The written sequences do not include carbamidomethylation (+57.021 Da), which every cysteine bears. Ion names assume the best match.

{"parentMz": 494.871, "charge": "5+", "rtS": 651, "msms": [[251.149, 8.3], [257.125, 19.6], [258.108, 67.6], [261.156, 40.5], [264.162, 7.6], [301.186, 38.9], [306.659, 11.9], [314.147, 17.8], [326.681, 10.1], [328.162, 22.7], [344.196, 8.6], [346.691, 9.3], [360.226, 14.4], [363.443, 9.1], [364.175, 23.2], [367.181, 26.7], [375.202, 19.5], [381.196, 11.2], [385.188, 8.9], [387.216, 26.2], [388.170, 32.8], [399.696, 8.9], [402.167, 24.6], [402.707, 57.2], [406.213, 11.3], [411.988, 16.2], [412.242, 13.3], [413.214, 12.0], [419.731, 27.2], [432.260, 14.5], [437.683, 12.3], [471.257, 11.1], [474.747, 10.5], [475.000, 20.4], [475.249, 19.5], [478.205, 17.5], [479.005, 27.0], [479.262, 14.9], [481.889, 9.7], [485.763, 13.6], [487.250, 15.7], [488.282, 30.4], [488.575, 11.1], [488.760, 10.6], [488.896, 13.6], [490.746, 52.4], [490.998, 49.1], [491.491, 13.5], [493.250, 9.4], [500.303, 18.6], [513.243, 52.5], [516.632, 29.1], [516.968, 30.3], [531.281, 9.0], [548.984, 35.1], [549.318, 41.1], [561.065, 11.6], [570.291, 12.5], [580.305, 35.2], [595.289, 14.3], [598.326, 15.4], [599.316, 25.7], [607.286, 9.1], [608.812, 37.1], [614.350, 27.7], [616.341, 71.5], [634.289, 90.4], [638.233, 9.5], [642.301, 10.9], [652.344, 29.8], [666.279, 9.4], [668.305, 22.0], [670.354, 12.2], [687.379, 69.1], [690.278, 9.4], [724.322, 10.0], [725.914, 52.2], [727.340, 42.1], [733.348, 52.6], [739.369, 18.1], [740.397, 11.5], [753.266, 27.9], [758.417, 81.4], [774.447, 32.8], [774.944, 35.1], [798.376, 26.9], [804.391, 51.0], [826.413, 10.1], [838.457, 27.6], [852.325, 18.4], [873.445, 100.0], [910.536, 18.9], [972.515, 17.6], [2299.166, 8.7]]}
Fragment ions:
* 264.162 = y(5)++
* 516.632 = y(15)+++
* 516.968 = y(15)+++ isotope
* 548.984 = y(16)+++
* 549.318 = y(16)+++ isotope
* 608.812 = b(13)++
* 725.914 = y(14)++
* 774.447 = y(15)++
* 774.944 = y(15)++ isotope
* 826.413 = b(9)+
* 910.536 = y(9)+
* 972.515 = b(20)++
Candidate: SSGPNKPSAPPPVESKPASKPSPVK
Assignment confidence: 0.90
Not ruled out: n/a
Molecular formula: C109H180N30O35 | Matched intensity: 15% | Backbone bonds with an ion: 6 of 24 | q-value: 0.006 | Protein match: Uncharacterized protein (MXAN_7271, Q1CW39) | Neutral mass: 2469.319 Da | Residues the ladder does not order: S1-A9, P12-V13, E14-K16, P17-K20, P21-K25
Probably co-isolated: DAAVM[+15.9949]DAPGK [z=2] - b(3)+ 258.108, y(3)+ 301.186, y(5)+ 487.250, y(6)+ 634.289, b(7)+ 690.278, y(8)+ 804.391

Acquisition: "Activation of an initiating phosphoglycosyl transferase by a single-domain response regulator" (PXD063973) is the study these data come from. The biological source of the sample is Myxococcus xanthus DK 1622. The sample: strain: DK1622 background; material: cells. Proteins were digested with trypsin. Data were collected with HCD fragmentation on Orbitrap Exploris 480.